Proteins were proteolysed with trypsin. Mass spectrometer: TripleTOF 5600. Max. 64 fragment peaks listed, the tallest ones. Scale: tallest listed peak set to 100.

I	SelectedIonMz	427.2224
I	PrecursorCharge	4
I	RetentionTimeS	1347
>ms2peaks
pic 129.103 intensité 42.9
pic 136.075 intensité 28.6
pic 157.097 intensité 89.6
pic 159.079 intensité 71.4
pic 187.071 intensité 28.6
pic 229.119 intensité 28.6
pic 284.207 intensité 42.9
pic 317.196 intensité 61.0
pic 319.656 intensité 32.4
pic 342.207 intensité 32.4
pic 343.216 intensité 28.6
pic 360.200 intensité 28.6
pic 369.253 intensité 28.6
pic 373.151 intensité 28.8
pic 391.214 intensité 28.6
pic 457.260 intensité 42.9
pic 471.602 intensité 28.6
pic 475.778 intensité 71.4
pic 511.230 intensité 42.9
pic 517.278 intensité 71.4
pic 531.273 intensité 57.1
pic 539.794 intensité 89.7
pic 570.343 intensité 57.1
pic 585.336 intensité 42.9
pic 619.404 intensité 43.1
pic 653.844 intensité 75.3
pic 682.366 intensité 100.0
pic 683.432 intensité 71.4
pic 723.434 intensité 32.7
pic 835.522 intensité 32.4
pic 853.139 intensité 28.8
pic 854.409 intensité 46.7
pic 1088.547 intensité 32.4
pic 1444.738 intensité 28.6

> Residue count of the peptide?
16 residues in total.

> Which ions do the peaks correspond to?
343.216 [y_3 +APR]; 585.336 [y_5 +NK]; 835.522 [y_7 +LH]; 475.778 [y_8++ +D]; 539.794 [y_9++ +Q]; 360.200 [y_9+++]; 653.844 [y_11++ +EV]; 682.366 [y_12++ +G]; 517.278 [y_14+++ +DA]; 157.097 [b_2 +GV]; 531.273 [y_9-NH3++]; 511.230 [b_6-H2O]; 129.103 [a_2]; 159.079 [internal DA-CO]; 187.071 [internal DA]; 229.119 [internal EV]

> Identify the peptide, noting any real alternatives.
GVDAGEVQDLHNKAPR
Est. probability: 0.99

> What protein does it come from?
E1 ubiquitin-activating enzyme (ZEAMMB73_Zm00001d052314, A0A1D6QG29, Zea mays), residues 7 to 22 (shared; other genes: 4).

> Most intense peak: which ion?
Peak at m/z 682.366, assigned y_12++: the last 12 residues (GEVQDLHNKAPR), charge 2+.

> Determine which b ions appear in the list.
b2.

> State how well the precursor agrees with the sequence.
Computed m/z 427.2209, giving +3.6 ppm error.